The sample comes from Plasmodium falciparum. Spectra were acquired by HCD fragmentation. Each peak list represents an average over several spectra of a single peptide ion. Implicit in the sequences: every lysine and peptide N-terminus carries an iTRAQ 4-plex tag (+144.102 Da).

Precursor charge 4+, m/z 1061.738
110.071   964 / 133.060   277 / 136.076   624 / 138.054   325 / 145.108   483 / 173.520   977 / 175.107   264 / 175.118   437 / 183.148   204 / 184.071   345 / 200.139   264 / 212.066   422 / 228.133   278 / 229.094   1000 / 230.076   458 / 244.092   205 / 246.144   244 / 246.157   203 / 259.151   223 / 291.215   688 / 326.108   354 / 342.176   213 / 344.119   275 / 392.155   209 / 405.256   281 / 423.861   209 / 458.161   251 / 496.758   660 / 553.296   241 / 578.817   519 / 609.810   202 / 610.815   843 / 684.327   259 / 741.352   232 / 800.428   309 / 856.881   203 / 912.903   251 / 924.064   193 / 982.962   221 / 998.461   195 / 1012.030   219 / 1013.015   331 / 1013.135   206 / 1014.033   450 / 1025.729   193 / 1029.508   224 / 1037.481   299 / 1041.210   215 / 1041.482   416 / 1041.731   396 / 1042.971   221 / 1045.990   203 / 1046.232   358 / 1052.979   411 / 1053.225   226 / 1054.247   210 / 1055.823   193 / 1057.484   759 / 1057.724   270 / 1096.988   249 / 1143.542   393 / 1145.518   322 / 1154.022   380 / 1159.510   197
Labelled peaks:
110.071,imm. H
145.108,whole tag
175.118,y1
246.157,y2
259.151,b1
342.176,NIN internal
344.119,NND internal
458.161,NNDN internal
496.758,b6++
553.296,b7++
610.815,b8++
684.327,b9++
741.352,b10++
800.428,y7
912.903,b13++
1029.508,y9
1057.484,precursor-NH3++++
1057.724,precursor-NH3++++ M+1
1096.988,y19++
1143.542,y10
1145.518,y20-NH3++
1154.022,y20++
Sequence: NKM[+15.9949]EANLDM[+15.9949]NNDNINNDNINNDHLNNDNINNVAR
Certainty: 90%
Theoretical neutral mass: 4242.9247 Da | Residues whose order the peaks leave open: K2-N6, N11-N13, N16-L24, N26-D27, N28-V32